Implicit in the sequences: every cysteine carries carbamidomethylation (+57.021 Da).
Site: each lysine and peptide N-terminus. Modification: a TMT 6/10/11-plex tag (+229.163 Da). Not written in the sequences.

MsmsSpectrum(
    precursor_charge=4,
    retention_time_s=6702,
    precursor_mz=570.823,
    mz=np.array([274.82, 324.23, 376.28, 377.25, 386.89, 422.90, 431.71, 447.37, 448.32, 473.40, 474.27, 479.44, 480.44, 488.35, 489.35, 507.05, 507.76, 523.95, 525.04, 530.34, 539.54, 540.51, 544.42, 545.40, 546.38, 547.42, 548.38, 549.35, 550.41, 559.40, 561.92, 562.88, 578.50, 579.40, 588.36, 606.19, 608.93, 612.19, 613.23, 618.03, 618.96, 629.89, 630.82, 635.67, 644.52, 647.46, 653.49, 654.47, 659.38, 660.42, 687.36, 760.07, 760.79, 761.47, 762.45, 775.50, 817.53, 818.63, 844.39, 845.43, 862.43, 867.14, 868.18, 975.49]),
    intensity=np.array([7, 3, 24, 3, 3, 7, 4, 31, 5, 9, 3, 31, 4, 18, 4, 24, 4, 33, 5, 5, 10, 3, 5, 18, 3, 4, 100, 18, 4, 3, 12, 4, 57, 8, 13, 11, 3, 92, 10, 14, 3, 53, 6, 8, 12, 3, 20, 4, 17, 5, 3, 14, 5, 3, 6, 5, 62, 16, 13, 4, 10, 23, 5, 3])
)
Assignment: LEGDMSLADKDVTAK
Match confidence: 99%
Backbone bonds with an ion: 9 of 14
Residues whose order the peaks leave open: L1-M5, D9-K10
Matched peaks: 376.28 is y1; 377.25 is y1 M+1; 447.37 is y2; 448.32 is y2 M+1; 479.44 is b7-H2O++; 488.35 is b7++; 523.95 is b8++; 530.34 is y3-H2O; 548.38 is y3; 549.35 is y3 M+1; 618.03 is y7++; 644.52 is b4 or y8-H2O++; 647.46 is y4; 653.49 is y8++; 760.07 is b10++; 762.45 is y5; 775.50 is b5; 817.53 is b11++; 844.39 is b6-H2O; 845.43 is b6-H2O M+1; 862.43 is b6; 867.14 is b12++; 975.49 is b7

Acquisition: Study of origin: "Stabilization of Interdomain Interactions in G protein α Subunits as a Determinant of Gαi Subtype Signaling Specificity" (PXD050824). This one is from Homo sapiens. On-bead tryptic digestion of proximity-labeled proteins, TMT 11-plex labeling, high-pH reversed-phase fractionation into eight fractions; nanoLC C18 50 cm, Orbitrap Fusion with multinotch SPS-MS3 quantitation. Enzyme: trypsin. Spectra were recorded on Orbitrap Fusion using CID fragmentation. Fragment m/z values are accurate only to about 0.5.